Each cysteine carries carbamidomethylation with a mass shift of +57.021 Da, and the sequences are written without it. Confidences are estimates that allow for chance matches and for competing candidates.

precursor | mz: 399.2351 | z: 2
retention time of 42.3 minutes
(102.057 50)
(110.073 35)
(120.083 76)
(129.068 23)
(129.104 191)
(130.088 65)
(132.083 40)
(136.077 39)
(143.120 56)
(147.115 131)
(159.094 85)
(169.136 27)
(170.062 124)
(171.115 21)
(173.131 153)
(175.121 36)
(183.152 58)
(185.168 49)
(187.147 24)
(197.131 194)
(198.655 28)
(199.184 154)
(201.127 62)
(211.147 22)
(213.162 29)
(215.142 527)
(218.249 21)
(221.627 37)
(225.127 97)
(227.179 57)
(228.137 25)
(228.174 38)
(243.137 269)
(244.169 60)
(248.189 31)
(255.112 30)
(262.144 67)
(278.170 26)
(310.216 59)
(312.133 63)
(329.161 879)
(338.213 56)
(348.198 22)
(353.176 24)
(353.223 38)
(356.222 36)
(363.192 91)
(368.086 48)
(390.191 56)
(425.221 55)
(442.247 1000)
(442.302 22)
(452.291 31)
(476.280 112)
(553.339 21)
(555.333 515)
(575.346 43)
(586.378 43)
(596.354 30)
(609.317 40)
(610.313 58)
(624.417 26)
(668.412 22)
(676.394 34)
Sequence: EILSHAK
P(correct): 0.75
Lower-ranked matches: something unlisted, 0.25
Marked peaks: 102.057: a1; 110.073: imm. H; 129.104: y1-H2O; 130.088: y1-NH3; 147.115: y1; 199.184: internal-IL-CO; 201.127: y2-NH3; 215.142: a2; 221.627: y4++; 225.127: b2-H2O; 227.179: internal-IL; 243.137: b2; 278.170: y5++; 338.213: b3-H2O; 356.222: b3; 425.221: y4-NH3; 442.247: y4; 555.333: y5; 668.412: y6

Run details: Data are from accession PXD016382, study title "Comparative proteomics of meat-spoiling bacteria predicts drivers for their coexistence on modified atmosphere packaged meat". Conditions of this sample: material: bacterial cells; medium: meat simulation medium; time: exponential growth phase. Digestion of the proteins employed trypsin. Which instrument and fragmentation? Q Exactive HF-X and HCD.